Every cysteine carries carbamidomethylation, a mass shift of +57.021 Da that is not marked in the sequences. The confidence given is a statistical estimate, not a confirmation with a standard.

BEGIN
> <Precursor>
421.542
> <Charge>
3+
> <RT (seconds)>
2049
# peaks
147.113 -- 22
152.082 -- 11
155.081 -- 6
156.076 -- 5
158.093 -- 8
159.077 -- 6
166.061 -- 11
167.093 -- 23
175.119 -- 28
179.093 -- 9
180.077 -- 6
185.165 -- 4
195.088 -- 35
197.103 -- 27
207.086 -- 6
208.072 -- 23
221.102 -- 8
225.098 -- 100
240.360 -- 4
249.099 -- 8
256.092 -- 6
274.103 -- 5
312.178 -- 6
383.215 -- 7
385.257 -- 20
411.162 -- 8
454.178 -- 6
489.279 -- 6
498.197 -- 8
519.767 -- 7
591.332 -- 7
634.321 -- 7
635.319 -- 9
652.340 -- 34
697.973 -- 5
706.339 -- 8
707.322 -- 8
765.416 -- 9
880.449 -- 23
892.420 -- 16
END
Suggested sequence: SHGTDLYRGEK
How sure: 0.99
Formula: C53H83N17O19 | Cleavages seen: 7 of 10 | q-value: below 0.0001 | Source protein: Corepressor interacting with RBPJ 1 (CIR1, Q86X95) | Protein positions: 423-433 | Protein's organism: Homo sapiens | Precursor neutral mass: 1261.604 Da
Interpreted peaks:
m/z 147.113: y1+
m/z 167.093: y3++
m/z 489.279: y4+
m/z 652.340: y5+
m/z 765.416: y6+
m/z 383.215: y6++
m/z 880.449: y7+
m/z 519.767: y9++
m/z 225.098: b2+
m/z 498.197: b5+
m/z 634.321: y5-H2O+
m/z 635.319: y5-NH3+
m/z 207.086: b2-H2O+
m/z 197.103: a2+
m/z 159.077: internal-GT
m/z 195.088: internal-HG
m/z 256.092: internal-GTD-H2O
m/z 274.103: internal-GTD
m/z 411.162: internal-HGTD

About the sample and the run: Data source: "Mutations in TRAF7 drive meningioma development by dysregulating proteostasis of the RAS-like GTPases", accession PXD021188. Taxon: Homo sapiens. Sample conditions: material: primary meningeal cells; extract: tryptic digest, total proteome. Digest: trypsin. Spectrometer: Q Exactive HF.